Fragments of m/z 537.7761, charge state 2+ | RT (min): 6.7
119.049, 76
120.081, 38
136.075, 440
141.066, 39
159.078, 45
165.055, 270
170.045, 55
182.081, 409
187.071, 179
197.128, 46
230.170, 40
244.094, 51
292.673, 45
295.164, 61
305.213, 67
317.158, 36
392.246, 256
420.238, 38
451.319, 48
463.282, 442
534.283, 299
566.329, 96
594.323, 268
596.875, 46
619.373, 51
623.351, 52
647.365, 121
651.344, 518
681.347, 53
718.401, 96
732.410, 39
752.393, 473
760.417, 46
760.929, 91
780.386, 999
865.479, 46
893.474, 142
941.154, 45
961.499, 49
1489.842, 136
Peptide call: (+304.21)-SAMGELY
How sure: very strong, 99%
Modifications: a TMTpro tag on the N-terminus | Formula: C41[13C]7H76N8[15N]2O15S | Calculated mass: 1073.5388 Da | Precursor mass error: -1.1 ppm | Intensity explained: 71% | Backbone bonds with an ion: 6 of 6 | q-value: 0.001 | Source protein: Neurofilament heavy polypeptide (NEFH, P12036) | Location: 140-146 | Organism: Homo sapiens | Precursor neutral mass: 1073.538 Da | Stretches of unproven order: none
Peak annotations:
780.386 b5
651.344 b4
752.393 a5
463.282 b2
136.075 Y immonium
182.081 y1
594.323 b3
392.246 b1
187.071 int. GE
893.474 b6
566.329 a3
305.213 tag ion
295.164 y2
623.351 a4
865.479 a6
159.078 int. GE-CO

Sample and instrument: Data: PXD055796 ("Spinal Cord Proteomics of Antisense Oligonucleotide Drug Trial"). The sample analysed here came from Homo sapiens. Experimental condition: run type: fraction series; material: spinal cord tissue; extract: high-pH reversed-phase peptide fraction; fraction: 56. Proteins were cut into peptides with trypsin. These are HCD spectra acquired on Orbitrap Astral.